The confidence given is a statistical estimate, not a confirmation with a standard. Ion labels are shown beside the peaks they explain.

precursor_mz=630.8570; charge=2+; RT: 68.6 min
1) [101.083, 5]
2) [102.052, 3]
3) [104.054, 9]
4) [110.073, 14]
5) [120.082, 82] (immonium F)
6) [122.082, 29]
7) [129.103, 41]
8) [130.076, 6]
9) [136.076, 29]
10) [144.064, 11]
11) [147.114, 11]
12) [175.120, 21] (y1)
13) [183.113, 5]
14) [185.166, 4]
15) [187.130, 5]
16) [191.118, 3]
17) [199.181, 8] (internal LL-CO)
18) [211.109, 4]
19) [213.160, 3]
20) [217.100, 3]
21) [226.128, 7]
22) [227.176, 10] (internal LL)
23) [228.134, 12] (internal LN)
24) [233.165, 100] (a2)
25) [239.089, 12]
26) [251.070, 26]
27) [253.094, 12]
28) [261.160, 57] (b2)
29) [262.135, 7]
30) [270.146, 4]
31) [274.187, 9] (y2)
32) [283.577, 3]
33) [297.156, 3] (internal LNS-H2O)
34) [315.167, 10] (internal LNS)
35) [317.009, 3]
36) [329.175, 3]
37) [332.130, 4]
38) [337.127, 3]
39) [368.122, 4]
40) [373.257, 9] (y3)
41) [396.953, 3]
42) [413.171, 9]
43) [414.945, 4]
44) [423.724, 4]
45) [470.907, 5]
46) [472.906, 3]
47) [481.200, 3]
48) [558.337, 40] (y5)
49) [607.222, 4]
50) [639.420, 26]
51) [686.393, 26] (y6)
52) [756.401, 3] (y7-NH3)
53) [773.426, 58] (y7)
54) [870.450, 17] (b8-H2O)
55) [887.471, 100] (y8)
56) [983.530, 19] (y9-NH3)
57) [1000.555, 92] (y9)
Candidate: FLLNSQGQVVR, probability 0.99
Modified residues: none
Elemental formula: C56H93N17O16
Precursor mass error: +0.7 ppm
Matched intensity: 67%
Backbone bonds with an ion: 8 of 10
From protein: Glutathione peroxidase (GSPATT00011474001, A0CYK6)
Location: 151-161
Protein's organism: Paramecium tetraurelia
Stretches of unproven order: F1-L2, G7-Q8

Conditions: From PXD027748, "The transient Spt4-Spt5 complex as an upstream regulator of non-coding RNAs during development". The sample was obtained from Paramecium tetraurelia. Sample details: material: whole-cell extract; time: beginning of sexual cycle (meiosis); medium: WGP medium, then starved; extract: anti-FLAG immunoprecipitate. The proteins underwent trypsin digestion. Note that the instrument was Q Exactive.